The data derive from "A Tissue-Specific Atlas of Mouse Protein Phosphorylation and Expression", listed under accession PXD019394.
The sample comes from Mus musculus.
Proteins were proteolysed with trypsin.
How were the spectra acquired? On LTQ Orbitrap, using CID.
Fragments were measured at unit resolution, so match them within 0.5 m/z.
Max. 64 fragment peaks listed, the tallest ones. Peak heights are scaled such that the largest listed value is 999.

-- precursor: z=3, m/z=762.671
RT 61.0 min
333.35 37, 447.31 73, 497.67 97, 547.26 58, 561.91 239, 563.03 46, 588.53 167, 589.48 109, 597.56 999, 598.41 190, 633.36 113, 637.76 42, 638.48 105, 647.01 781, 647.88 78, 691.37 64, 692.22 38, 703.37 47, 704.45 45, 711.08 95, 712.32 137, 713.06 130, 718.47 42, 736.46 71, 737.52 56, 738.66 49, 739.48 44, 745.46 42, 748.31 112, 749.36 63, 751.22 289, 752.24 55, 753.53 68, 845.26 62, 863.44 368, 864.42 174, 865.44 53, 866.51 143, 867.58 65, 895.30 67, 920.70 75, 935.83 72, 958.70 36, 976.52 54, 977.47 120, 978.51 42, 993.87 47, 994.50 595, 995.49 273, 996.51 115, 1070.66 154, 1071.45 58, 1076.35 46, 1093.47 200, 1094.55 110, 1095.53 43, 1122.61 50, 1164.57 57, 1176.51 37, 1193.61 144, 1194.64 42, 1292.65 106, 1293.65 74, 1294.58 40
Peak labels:
| m/z | ion |
|---|---|
| 333.35 | y3 |
| 447.31 | y4 |
| 497.67 | y9^2 or b8^2 |
| 547.26 | y10^2 |
| 561.91 | b9^2 |
| 588.53 | b10-18^2 |
| 597.56 | b10^2 |
| 633.36 | y6 |
| 647.01 | y12^2 or b11^2 |
| 703.37 | b12-18^2 |
| 711.08 | y13^2 |
| 712.32 | b12^2 |
| 748.31 | y7 |
| 749.36 | y7+i |
| 863.44 | y8 |
| 864.42 | y8+i |
| 866.51 | b7 |
| 867.58 | b7+i |
| 977.47 | b17^2 or b8-17 |
| 994.50 | b8 or y9 |
| 1070.66 | b19^2 or y19-18^2 |
| 1093.47 | y10 |
| 1094.55 | y10+i |
| 1122.61 | b9 |
| 1164.57 | y11 |
| 1193.61 | b10 |
| 1194.64 | b10+i |
| 1292.65 | b11 or y12 |
Top hit: QFYDQALQQAVMDDDANN(deam)AK
Estimated confidence: moderate, 75%
Lower-ranked matches: QFYDQALQQAVMDDDAN(deam)NAK (very low, 20%)